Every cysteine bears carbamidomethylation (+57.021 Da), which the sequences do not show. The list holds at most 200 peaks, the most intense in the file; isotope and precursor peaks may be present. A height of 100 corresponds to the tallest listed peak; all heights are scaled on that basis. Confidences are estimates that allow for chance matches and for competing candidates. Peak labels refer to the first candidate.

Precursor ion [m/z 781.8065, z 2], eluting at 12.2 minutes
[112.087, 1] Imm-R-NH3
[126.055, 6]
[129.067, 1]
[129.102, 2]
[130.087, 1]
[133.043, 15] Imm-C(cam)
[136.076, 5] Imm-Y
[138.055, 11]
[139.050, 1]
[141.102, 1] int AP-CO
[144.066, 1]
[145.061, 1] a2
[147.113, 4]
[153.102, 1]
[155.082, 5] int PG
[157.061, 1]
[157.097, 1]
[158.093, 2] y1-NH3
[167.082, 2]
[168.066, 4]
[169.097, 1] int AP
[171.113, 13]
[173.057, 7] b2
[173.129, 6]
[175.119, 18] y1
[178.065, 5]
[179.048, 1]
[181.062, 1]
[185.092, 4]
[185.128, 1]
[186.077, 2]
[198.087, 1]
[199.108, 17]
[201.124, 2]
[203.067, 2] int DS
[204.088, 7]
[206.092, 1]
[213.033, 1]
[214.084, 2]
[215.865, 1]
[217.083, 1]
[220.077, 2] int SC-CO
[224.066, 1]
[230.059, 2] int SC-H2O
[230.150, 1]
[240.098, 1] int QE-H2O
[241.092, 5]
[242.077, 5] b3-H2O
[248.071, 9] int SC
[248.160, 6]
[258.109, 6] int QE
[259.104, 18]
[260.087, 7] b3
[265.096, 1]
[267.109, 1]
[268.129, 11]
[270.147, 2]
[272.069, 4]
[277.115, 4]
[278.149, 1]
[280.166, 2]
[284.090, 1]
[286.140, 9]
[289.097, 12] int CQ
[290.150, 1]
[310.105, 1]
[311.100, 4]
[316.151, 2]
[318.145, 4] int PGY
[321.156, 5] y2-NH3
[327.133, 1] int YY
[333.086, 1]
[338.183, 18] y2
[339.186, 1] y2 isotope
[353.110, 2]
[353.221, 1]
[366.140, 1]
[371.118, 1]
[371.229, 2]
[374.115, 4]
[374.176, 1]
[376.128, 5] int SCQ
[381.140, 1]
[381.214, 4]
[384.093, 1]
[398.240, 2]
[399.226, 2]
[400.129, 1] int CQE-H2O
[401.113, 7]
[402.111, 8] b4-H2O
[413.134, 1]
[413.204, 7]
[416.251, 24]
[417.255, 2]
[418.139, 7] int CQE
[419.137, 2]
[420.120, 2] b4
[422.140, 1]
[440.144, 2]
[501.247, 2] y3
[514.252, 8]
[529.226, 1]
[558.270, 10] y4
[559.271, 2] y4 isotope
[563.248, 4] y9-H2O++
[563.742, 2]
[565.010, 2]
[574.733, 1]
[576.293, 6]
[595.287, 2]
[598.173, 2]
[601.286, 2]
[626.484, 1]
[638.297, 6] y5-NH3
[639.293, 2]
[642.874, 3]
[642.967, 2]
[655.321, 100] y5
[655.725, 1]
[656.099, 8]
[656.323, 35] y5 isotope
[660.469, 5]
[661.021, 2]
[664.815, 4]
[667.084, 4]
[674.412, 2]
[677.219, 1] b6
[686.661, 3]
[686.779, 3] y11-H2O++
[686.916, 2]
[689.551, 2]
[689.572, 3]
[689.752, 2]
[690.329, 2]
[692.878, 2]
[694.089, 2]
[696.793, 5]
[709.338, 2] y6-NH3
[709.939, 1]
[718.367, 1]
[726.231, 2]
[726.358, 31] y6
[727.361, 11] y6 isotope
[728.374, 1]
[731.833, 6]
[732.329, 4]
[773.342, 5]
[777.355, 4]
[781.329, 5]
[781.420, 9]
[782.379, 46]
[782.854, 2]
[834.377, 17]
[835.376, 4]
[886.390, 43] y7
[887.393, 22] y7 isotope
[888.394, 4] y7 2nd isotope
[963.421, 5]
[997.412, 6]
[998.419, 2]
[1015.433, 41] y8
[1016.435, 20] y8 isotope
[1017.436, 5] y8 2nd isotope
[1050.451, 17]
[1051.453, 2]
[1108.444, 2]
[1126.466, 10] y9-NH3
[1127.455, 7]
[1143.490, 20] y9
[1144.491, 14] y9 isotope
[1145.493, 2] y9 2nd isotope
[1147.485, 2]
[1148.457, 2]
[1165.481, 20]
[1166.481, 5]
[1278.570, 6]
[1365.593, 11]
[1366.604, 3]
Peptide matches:
  GDSCQECAPGYYR - confident, 99%
Modified residues: only the fixed ones
Molecular formula: C63H91N19O24S2
Theoretical neutral mass: 1561.5926 Da
Explained intensity: 51%
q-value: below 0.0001
Likely also present: TPSLDSEGSNCPATK (2+, m/z 782.35): y1 = 147.113, b2 = 199.108, y2 = 248.160, b3 = 286.140, b4 = 399.226, y4 = 416.251, b5 = 514.252, b6 = 601.286, y6 = 690.329, y7 = 777.355, y8 = 834.377, y9 = 963.421, y10 = 1050.451, b11 = 1148.457, y11 = 1165.481, y12 = 1278.570, y13 = 1365.593

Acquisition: Taxon: Mus musculus. Sample conditions: strain: GAN-KP gastric cancer cells; material: extracellular vesicles from conditioned medium. The digest was prepared with trypsin. Acquired on Q Exactive.